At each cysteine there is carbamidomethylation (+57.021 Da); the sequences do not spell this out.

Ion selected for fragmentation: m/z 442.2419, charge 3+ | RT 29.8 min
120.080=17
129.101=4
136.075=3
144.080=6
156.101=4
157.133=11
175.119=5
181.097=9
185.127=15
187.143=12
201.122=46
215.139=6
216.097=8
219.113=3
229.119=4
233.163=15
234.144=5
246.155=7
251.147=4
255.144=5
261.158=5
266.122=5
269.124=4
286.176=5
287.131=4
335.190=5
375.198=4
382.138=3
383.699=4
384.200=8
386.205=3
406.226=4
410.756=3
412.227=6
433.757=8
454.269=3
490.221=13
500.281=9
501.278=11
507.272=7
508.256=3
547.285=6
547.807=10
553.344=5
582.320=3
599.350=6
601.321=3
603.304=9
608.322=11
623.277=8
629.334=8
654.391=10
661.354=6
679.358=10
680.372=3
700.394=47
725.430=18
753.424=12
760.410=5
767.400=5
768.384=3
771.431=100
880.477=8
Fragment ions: 234.144 is y2, 335.190 is y3, 406.226 is y4, 507.272 is y5, 608.322 is y6, 679.358 is y7, 261.158 is b2, 547.285 is b5, 129.101 is y1-H2O, 661.354 is y7-H2O, 760.410 is y8-H2O, 233.163 is a2, 120.080 is F immonium
Peptide candidates:
- LFASQVATTATSK (confident)
Modified residues: none | Chemical formula: C58H97N15O20 | Monoisotopic mass: 1323.7034 Da | Matched intensity: 17% | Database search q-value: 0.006 | Precursor neutral mass: 1323.704 Da

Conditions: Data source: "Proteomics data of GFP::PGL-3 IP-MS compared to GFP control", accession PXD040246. Organism of origin: Caenorhabditis elegans. Conditions of this sample: material: embryos; treatment: heat stress (26 °C); extract: GFP-Trap immunoprecipitation. Cleavage enzyme: trypsin. Tandem mass spectra were obtained on Orbitrap Exploris 480 by means of HCD fragmentation.